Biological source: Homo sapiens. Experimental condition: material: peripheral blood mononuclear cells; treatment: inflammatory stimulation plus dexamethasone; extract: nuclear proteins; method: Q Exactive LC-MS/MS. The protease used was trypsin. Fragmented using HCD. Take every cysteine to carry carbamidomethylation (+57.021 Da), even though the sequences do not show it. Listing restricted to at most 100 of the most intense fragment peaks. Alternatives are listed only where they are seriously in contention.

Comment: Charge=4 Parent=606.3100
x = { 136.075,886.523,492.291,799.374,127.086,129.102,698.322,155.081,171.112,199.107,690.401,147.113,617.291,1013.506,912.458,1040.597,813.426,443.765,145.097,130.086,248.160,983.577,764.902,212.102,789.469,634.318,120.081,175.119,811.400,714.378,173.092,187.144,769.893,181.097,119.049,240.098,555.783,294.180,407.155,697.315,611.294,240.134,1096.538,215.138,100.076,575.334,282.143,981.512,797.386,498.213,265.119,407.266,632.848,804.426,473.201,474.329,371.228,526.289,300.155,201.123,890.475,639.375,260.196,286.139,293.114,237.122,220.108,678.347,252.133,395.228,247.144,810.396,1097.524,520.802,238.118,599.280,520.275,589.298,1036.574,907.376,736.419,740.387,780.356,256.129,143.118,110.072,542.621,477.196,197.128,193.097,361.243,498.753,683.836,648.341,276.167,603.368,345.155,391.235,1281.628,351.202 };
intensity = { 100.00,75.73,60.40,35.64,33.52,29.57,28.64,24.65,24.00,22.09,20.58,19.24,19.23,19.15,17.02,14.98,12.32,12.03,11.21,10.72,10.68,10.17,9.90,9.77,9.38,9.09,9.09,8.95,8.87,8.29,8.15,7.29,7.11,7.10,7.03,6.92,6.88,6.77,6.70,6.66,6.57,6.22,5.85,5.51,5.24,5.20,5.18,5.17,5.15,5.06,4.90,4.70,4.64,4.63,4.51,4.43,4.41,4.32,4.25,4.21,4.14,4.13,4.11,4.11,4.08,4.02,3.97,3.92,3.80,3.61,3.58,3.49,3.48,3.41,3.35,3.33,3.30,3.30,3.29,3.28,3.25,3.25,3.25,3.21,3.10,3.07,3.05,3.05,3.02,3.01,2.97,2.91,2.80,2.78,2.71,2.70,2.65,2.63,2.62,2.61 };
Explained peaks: immonium F 120.08 | y1-H2O+ 129.10 | y1-NH3+ 130.09 | immonium Y 136.08 | y1+ 147.11 | y2+ 260.20 | b3+ 391.24 | internal YEN 407.16 | y3+ 407.27 | internal PTYD 477.20 | b4+ 520.28 | y13+++ 542.62 | y9++ 575.33 | b5-NH3+ 617.29 | y10++ 632.85 | b5+ 634.32 | y11++ 714.38 | y12++ 764.90 | b6-NH3+ 780.36 | b6+ 797.39 | y13-H2O++ 804.43 | y13++ 813.43 | y8+ 1036.57
Rank 1: KVYENYPTYDLTERKDFIK
P(correct): 90%
Elemental formula: C112H168N26O34 | Error: -4.4 ppm | Explained intensity: 28% | Backbone bonds with an ion: 12 of 18 | From protein: Protein DEK (DEK, P35659) | Protein positions: 349-367 | Precursor neutral mass: 2421.211 Da